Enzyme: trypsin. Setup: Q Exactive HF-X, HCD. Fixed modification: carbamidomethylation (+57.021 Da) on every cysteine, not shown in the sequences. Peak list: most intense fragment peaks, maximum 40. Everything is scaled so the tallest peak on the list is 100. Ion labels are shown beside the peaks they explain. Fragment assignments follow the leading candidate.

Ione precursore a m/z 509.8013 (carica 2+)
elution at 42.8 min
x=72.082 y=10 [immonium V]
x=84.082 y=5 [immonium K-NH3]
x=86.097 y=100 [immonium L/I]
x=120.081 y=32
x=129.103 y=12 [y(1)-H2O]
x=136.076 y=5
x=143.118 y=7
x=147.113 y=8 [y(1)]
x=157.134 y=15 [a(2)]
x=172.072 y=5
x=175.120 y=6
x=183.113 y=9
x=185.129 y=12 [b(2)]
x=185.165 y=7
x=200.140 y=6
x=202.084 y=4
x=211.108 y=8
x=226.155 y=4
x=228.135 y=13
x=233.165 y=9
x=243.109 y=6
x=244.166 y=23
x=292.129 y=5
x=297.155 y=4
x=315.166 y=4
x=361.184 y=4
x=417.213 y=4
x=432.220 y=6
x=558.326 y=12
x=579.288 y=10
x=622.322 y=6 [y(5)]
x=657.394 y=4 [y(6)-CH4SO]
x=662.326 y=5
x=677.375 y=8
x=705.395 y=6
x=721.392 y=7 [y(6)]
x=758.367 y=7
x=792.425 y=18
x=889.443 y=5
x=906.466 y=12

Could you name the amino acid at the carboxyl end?
Lysine [K].

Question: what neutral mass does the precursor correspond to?
In daltons, 1017.588, from (m/z − 1.00728) × 2.

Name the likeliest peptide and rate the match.
#1 ALIVQSM[+15.9949]IK, 98%
Likely co-fragmented peptide: INSFSNLPK (2+, m/z 510.28): 228.135 = b(2), 244.166 = y(2), 315.166 = b(3), 558.326 = y(5), 705.395 = y(6), 792.425 = y(7), 906.466 = y(8)